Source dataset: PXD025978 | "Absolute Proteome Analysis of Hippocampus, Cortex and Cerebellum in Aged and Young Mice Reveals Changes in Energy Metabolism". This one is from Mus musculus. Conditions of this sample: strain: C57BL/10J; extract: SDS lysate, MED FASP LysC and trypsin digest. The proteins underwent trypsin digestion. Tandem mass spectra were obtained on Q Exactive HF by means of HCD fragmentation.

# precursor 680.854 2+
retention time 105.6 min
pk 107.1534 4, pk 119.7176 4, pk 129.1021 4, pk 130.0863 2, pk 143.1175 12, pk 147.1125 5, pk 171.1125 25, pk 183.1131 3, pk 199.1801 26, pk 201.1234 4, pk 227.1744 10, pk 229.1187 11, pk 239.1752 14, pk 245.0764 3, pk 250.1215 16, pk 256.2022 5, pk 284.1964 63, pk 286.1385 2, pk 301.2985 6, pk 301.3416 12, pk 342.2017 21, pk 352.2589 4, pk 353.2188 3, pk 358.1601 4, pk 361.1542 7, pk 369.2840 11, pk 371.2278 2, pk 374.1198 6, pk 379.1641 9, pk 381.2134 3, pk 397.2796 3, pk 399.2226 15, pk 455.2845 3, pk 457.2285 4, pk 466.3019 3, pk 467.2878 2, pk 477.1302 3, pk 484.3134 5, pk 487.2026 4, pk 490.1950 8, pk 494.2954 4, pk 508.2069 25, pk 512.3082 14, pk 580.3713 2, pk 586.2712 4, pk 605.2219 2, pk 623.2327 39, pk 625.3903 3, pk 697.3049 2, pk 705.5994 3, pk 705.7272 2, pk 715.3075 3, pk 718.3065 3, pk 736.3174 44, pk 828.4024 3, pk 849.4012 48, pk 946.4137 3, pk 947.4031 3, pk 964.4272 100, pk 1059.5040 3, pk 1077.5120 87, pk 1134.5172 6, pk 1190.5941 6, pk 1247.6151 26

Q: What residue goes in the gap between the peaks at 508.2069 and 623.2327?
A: Gap of 115.0258 observed, consistent with residue mass 115.0269 for aspartate (D).

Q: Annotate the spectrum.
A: 147.11 -> y1 +K; 250.12 -> y2 +C; 379.16 -> y3 +E; 508.21 -> y4 +E; 623.23 -> y5 +D; 736.32 -> y6 +L; 849.40 -> y7 +L; 964.43 -> y8 +D; 1077.51 -> y9 +L; 1190.59 -> y10 +I; 1247.62 -> y11 +G; 171.11 -> b2 +LG; 284.20 -> b3 +I; 397.28 -> b4 +L; 512.31 -> b5 +D; 625.39 -> b6 +L; 129.10 -> y1-H2O; 130.09 -> y1-NH3; 361.15 -> y3-H2O; 490.20 -> y4-H2O; 605.22 -> y5-H2O; 718.31 -> y6-H2O; 946.41 -> y8-H2O; 947.40 -> y8-NH3; 1059.50 -> y9-H2O; 494.30 -> b5-H2O; 143.12 -> a2; 256.20 -> a3; 369.28 -> a4; 484.31 -> a5; 199.18 -> internal-IL-CO; 201.12 -> internal-LD-CO; 227.17 -> internal-IL; 229.12 -> internal-LD; 245.08 -> internal-DE; 342.20 -> internal-ILD; 358.16 -> internal-LDE; 374.12 -> internal-DEE; 399.22 -> internal-GILD; 455.28 -> internal-ILDL; 457.23 -> internal-DLLD; 477.13 -> internal-DEEC; 487.20 -> internal-LDEE

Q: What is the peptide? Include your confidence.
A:
- LGILDLLDEECK, probability 99%